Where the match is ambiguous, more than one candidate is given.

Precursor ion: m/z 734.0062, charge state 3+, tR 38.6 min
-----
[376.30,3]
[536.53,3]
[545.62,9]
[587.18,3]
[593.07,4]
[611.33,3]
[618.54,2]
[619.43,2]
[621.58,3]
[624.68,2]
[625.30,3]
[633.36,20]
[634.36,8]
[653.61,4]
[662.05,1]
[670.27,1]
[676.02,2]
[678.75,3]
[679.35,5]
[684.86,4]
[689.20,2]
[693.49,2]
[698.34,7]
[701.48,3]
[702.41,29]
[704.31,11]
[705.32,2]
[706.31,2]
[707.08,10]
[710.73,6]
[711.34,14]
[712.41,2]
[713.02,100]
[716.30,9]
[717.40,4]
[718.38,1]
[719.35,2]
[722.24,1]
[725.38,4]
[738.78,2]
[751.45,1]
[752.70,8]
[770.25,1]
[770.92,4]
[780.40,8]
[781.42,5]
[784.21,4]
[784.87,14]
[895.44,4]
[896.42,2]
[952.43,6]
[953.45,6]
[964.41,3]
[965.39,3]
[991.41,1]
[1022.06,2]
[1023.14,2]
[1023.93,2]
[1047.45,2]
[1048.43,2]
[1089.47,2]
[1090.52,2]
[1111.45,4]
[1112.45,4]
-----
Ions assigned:
y1 +K(tmt): 376.30
y3 +PC(cam): 633.36
y4 +F: 780.40
y5 +D: 895.44
y6 +G: 952.43
y7 +H: 1089.47
y7++: 545.62
b4: 704.31
b6 +PY: 964.41
b7 +M(ox): 1111.45
b8++ +H: 624.68
b10++ +GD: 710.73
y3 isotope: 634.36
b4 isotope: 705.32
y4 isotope: 781.42
y5 isotope: 896.42
Top hit: (tmt)-AENC(cam)PYM(ox)HGDFPC(cam)K(tmt)
Estimated confidence: 0.99
PTMs: a TMT 6/10/11-plex tag on the N-terminus, carbamidomethylation on C4, oxidation on M7, carbamidomethylation on C13 and a TMT 6/10/11-plex tag on K14
Calculated monoisotopic mass: 2198.9953 Da
Source protein: Zinc finger CCCH domain-containing protein 4 (ZC3H4, Q9UPT8)
Protein positions: 436-449
Protein's organism: Homo sapiens
Precursor neutral mass: 2198.997 Da
Order not fixed by the main ion series: A1-C4, P5-Y6, P12-C13

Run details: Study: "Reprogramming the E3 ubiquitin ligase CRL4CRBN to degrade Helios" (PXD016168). The biological source of the sample is Homo sapiens. Recorded for this sample: run type: fraction series; strain: Jurkat; material: cells; health: T-cell acute lymphoblastic leukemia cell line; time: 4 hours; tmt channels: vehicle (DMSO) x3, ALV1 1 µM, ALV2 1 µM; fraction: 2. The digesting enzyme was trypsin. Fragmentation: CID; instrument: Orbitrap Fusion Lumos. Fragments were measured at unit resolution, so match them within 0.5 m/z.